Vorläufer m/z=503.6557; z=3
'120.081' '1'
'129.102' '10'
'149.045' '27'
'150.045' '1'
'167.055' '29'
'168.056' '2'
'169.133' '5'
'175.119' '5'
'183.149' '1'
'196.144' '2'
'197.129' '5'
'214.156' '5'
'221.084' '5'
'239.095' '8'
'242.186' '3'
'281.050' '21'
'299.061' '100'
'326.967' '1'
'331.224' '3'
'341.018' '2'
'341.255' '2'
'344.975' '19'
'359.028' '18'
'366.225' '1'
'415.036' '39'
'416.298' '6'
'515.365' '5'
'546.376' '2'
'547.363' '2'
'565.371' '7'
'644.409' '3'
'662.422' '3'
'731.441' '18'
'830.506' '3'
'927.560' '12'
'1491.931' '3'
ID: QLLKVPVSEVIKR, 0.99
Modifications: none
Formula: C69H125N19O18
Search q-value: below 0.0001
Organism: Nitrososphaera viennensis
Precursor neutral mass: 1507.945 Da
Order not shown by the fragments: Q1-V5, I11-K12
Matched peaks:
175.119	y(1)
214.156	a(2)
331.224	b(6)-H2O²⁺
366.225	y(6)²⁺
416.298	y(3)
515.365	y(4)
565.371	b(5)-NH3
644.409	y(5)
662.422	b(6)-NH3
731.441	y(6)
830.506	y(7)
927.560	y(8)

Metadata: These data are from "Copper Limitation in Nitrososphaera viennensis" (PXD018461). Sample source (organism): Nitrososphaera viennensis EN76. The sample: strain: EN76; material: cells; treatment: copper limitation (TETA chelator); time: 13 days; extract: TRIzol protein extract. Proteins were subjected to digestion with trypsin. Data acquired on Q Exactive Plus. Fragments with a clear isotope pattern were recalculated as singly charged ions.